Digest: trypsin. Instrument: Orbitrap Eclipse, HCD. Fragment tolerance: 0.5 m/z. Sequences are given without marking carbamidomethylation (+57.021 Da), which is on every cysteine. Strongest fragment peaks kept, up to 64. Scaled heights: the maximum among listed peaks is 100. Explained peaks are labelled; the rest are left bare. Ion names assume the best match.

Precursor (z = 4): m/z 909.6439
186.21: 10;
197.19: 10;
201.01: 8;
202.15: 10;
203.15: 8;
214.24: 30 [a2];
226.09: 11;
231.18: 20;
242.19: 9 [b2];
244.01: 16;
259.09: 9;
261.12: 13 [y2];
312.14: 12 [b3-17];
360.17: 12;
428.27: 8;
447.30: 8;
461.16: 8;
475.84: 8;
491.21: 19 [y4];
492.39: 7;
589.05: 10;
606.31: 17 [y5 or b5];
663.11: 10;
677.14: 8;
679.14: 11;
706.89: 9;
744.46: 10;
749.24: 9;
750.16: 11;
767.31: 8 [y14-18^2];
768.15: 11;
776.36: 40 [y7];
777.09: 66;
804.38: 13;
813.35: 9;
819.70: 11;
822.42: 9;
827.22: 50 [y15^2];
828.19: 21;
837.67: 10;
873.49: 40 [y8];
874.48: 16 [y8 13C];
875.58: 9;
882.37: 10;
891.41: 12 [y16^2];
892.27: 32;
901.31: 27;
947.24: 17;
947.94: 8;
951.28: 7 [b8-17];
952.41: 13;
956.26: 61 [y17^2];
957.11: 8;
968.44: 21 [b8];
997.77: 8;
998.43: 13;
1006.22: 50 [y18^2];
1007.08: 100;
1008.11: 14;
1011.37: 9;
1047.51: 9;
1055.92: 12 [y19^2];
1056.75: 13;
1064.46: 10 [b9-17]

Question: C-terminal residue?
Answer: K = lysine.

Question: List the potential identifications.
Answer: QISYNCSDLDQSNVTEETPEGEEHPVADTENK (99%)

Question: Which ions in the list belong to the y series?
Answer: y2, y4, y7, y8, y15, y16, y17, y18 and y19.